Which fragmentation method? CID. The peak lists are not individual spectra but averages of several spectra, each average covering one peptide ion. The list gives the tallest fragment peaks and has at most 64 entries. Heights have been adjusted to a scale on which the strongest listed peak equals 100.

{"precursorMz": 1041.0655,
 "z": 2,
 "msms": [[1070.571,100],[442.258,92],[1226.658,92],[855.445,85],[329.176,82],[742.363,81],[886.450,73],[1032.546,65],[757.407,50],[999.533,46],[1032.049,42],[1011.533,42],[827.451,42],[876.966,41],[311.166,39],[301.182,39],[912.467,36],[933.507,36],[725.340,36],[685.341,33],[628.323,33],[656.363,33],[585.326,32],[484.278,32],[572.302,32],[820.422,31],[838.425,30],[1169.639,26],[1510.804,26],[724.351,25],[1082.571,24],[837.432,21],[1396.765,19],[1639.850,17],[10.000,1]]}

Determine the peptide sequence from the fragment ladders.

Given a precursor m/z of 1041.0655 and a charge of 2+, the neutral mass equals 2080.116 Da.

y series, reading in from the C-terminus, initial value water plus a proton (19.018):
y ion 484.278: +465.260 = a gap (residues unknown)
y ion 585.326: +101.048 = T
y ion 656.363: +71.037 = A
y ion 757.407: +101.044 = T
y ion 886.450: +129.043 = E
y ion 999.533: +113.083 = L/I
y ion 1070.571: +71.038 = A
y ion 1169.639: +99.068 = V
y ion 1226.658: +57.019 = G
y ion 1396.765: +170.107 = a gap, perhaps A + V, or G + L/I
y ion 1510.804: +114.039 = tentatively N, or G + G
y ion 1639.850: +129.046 = E
Intact peptide (MH+) less the final y ion: 441.27 = a gap (residues unknown)

b series read N-terminus first; origin at a proton (1.007):
b ion 329.176: +328.169 = a gap (residues unknown)
b ion 442.258: +113.082 = L/I
b ion 628.323: +186.065 = a gap, perhaps W, or A + D, or E + G
b ion 685.341: +57.018 = G
b ion 742.363: +57.022 = G
b ion 855.445: +113.082 = L/I
b ion 912.467: +57.022 = G
b ion 1011.533: +99.066 = V
b ion 1082.571: +71.038 = A

From b 628.323, y 1510.804 and the neutral mass: 57.00 = G

Putting the steps together: [gap 328.169]LEGGGLGVALETAT[gap 465.260]. This is not a full sequence. Mass does not tell L from I, so L stands for either.

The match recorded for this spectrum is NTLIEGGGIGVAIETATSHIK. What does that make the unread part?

Gap 328.169 -> NTL (328.175)
Gap 465.260 -> SHIK (465.270)
The peptide's calculated mass is 2080.116 Da.

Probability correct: 0.99
Fragment assignments: a3 (301.182) | b3-18 (311.166) | b3 (329.176) | b4 (442.258) | y4 (484.278) | y5 (585.326) | b6 (628.323) | y6 (656.363) | b7 (685.341) | b8-18 (724.351) | b8-17 (725.340) | b8 (742.363) | y7 (757.407) | y17(2+) (820.422) | a9 (827.451) | b9-18 (837.432) | b9-17 (838.425) | b9 (855.445) | y18(2+) (876.966) | y8 (886.450) | b10 (912.467) | y19(2+) (933.507) | y9 (999.533) | b11 (1011.533) | p-18(2+) (1032.049) | p-17(2+) (1032.546) | y10 (1070.571) | b12 (1082.571) | y11 (1169.639) | y12 (1226.658) | y14 (1396.765) | y16 (1510.804) | y17 (1639.850)